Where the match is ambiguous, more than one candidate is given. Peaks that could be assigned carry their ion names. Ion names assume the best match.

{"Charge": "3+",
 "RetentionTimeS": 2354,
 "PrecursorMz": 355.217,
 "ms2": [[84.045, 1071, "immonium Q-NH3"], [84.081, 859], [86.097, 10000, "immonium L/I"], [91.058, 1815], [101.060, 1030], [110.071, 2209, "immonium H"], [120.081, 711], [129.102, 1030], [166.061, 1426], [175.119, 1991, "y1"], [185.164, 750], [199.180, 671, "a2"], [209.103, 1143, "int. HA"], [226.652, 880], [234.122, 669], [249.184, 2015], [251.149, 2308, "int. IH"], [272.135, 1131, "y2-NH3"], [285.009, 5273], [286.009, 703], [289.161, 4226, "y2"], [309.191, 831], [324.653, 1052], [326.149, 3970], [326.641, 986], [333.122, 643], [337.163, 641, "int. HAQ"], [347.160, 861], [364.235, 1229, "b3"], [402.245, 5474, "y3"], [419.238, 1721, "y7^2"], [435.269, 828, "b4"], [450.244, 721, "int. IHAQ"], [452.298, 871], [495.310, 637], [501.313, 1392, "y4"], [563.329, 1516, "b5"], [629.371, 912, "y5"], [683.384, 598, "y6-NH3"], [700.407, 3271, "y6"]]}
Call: LIHAQVLNR
Probability correct: 99%
Chemical formula: C47H82N16O12
Protein match: Metal-dependent hydrolase (BATR1942_12510, A0ABN3ZBS9)
Organism: Bacillus atrophaeus

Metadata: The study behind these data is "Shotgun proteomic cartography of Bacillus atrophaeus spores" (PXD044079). Organism: Bacillus atrophaeus ATCC 9372. Conditions of this sample: strain: ATCC 9372; material: spores; extract: SDS-PAGE single band, trypsin digest. Digestion of the proteins employed trypsin. Mass spectrometer: Q Exactive HF.